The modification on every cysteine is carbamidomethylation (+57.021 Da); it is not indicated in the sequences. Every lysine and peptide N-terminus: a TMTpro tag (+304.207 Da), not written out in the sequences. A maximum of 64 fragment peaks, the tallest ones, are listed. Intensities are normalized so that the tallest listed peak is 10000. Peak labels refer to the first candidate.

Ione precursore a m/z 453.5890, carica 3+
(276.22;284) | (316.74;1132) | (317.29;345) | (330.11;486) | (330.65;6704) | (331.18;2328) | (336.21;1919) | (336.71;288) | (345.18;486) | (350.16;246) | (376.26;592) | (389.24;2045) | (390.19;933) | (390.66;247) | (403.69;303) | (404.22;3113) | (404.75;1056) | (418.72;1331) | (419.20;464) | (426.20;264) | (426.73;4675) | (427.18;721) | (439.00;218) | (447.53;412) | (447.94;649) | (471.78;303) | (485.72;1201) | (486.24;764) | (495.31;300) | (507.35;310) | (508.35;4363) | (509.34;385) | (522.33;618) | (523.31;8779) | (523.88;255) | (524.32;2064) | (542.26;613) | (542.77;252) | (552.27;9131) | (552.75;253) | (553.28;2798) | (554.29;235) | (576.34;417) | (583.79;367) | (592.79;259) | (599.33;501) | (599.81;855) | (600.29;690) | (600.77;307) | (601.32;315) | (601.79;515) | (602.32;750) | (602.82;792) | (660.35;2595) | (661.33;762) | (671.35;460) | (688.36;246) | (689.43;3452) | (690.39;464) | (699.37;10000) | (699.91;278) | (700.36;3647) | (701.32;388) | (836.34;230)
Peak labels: 276.22: y2; 330.65: b3²⁺; 350.16: y5²⁺; 376.26: b1; 389.24: y3; 404.22: b4²⁺; 418.72: y6²⁺; 485.72: b5²⁺; 495.31: a2; 523.31: b2; 542.26: b6²⁺; 552.27: y4; 592.79: b7²⁺; 660.35: b3; 661.33: b3+i; 699.37: y5; 836.34: y6
Candidate: AFHFYLTR
Est. probability: 0.99
Formula: C60[13C]7H96N14[15N]2O14 | Calculated mass: 1357.7467 Da | Precursor mass error: -1.2 ppm | Share of listed intensity explained: 52% | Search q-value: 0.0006

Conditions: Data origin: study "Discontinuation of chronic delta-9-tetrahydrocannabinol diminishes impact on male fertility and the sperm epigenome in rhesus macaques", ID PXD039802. Source species: Macaca mulatta. Sample details: run type: fraction series; material: seminal fluid; mixed conditions: pre-THC, moderate THC, heavy THC and post-discontinuation samples plus pooled reference. Proteolysis: trypsin. MS instrument: Orbitrap Fusion. Fragments were measured at unit resolution, so match them within 0.5 m/z.